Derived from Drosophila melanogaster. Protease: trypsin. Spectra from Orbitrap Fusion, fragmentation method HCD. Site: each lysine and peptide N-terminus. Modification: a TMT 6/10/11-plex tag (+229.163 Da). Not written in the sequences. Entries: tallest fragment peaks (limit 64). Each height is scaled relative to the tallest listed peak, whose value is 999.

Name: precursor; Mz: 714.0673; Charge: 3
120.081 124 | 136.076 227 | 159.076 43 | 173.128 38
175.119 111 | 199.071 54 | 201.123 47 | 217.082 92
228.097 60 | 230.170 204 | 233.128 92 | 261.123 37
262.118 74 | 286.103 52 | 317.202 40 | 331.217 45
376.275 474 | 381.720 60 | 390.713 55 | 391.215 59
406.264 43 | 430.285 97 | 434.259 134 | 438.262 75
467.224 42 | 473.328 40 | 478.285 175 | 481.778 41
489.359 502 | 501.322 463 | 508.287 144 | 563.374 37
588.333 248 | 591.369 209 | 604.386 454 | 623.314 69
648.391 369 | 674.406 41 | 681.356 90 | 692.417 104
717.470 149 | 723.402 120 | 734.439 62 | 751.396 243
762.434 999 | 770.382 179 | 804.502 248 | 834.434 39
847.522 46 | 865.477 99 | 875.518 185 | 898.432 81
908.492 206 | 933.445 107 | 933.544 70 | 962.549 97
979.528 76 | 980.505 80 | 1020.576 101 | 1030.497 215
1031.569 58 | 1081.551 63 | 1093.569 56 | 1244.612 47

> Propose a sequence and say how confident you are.
1. SLAFNISSASESLDLK, probability 0.99

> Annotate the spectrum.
{"immonium F": 120.08, "int SA": 159.08, "int IS-CO": 173.13, "int SE-H2O": 199.07, "int IS": 201.12, "int SE": 217.08, "tag ion": 230.17, "int FN": 262.12, "b1": 317.20, "y1": 376.28, "b2": 430.29, "a3": 473.33, "y2": 489.36, "b3": 501.32, "y3": 604.39, "b4": 648.39, "y4": 717.47, "a5": 734.44, "b5": 762.43, "y5": 804.50, "a6": 847.52, "b6": 875.52, "y6": 933.54, "b7": 962.55, "y7": 1020.58, "b8-H2O": 1031.57}
Probably co-isolated: GFPGYM(ox)YTDLATIYER (3+, m/z 714.68): y1 175.12, b2 434.26, y3 467.22, b4 588.33, y5 681.36, b5 751.40, y7 865.48, b6 898.43, y8 980.51, y9 1081.55, y10 1244.61